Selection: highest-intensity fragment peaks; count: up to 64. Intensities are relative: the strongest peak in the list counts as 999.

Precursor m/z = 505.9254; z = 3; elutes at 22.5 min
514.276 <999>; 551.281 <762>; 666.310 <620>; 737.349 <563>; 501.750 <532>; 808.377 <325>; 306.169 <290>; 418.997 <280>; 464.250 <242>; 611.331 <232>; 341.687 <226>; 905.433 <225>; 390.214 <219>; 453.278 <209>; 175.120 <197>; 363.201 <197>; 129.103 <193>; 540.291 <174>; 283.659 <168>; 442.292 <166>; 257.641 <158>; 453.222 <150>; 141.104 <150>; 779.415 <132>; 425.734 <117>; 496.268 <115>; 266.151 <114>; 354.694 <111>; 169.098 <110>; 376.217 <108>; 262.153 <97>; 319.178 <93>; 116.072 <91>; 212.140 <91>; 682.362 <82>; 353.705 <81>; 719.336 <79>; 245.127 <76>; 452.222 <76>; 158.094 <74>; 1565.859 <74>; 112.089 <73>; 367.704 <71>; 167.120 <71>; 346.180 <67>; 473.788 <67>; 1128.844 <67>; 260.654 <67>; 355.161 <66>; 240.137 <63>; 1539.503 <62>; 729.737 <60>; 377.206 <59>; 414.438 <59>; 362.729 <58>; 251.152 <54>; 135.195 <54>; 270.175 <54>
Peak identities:
175.120  y1 +R
262.153  y2 +S
363.201  y3 +T
464.250  y4 +T
551.281  y5 +S
666.310  y6 +D
737.349  y7 +A
808.377  y8 +A
905.433  y9 +P
453.222  y9++
501.750  y10++ +P
514.276  b4
257.641  b4++
611.331  b5 +P
306.169  b5++
354.694  b6++ +P
779.415  b7 +A
390.214  b7++
425.734  b8++ +A
158.094  y1-NH3
245.127  y2-NH3
719.336  y7-H2O
496.268  b4-H2O
346.180  b6-NH3++
141.104  int(PA-CO)
169.098  int(PA)
240.137  int(PAA)
266.151  int(PPA)
355.161  int(PAAD)
112.089  immonium R-NH3
Possible identities:
* [Carbamidomethyl]-GKRDPPAADSTTSR, probability 0.75
* none of these, probability 0.25
Neutral mass: 1514.754 Da

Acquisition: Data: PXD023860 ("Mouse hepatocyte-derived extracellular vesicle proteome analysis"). This sample is of Mus musculus origin. The sample: strain: AML12; material: extracellular vesicles from hepatocyte conditioned medium; genotype: wild type; medium: serum-free medium; time: 48 h conditioning; extract: ultracentrifugation EV pellet. Peptides were generated by digestion with trypsin. Note that the instrument was Q Exactive.